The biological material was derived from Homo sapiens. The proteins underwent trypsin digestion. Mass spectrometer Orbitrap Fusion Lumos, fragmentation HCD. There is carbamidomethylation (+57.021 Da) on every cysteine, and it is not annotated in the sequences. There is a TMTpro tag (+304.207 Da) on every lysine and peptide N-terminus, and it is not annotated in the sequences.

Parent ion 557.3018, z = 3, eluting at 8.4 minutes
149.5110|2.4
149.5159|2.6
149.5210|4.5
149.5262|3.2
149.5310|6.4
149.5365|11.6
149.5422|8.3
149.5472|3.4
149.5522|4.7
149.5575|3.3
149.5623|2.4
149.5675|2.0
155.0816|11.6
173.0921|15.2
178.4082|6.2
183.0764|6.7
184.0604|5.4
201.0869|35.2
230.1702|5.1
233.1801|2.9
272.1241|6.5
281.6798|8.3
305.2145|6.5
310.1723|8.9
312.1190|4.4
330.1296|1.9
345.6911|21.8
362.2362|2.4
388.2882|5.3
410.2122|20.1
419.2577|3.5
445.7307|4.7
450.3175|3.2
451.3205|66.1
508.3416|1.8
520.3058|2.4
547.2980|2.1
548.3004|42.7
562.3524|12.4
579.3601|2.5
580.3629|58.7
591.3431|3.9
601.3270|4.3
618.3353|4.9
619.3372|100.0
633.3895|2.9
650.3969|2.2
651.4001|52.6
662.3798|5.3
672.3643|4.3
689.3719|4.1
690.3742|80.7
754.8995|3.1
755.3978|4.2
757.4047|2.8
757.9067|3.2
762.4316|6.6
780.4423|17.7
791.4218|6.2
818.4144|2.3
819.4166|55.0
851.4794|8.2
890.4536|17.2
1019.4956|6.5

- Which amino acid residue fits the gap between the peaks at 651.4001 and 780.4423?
  The interval measures 129.0422 and matches glutamate (E), residue mass 129.0426.

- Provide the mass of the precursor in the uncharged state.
  Multiplying (m/z − 1.00728) by 3 gives a neutral mass of 1668.884 Da.

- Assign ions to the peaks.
  451.32 y1; 580.36 y2; 651.40 y3; 780.44 y4; 851.48 y5; 362.24 b1; 419.26 b2; 548.30 b3; 619.34 b4; 690.37 b5; 819.42 b6; 890.45 b7; 1019.50 b8; 562.35 y2-H2O; 281.68 y2-H2O++; 633.39 y3-H2O; 762.43 y4-H2O; 601.33 b4-H2O; 672.36 b5-H2O; 520.31 a3; 591.34 a4; 662.38 a5; 791.42 a6; 173.09 EA-CO internal; 183.08 EA-H2O internal; 201.09 EA internal; 272.12 EAA internal; 312.12 EAE-H2O internal; 330.13 EAE internal; 305.21 whole tag

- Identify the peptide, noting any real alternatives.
  GGEAAEAEAEK - near certain, 99%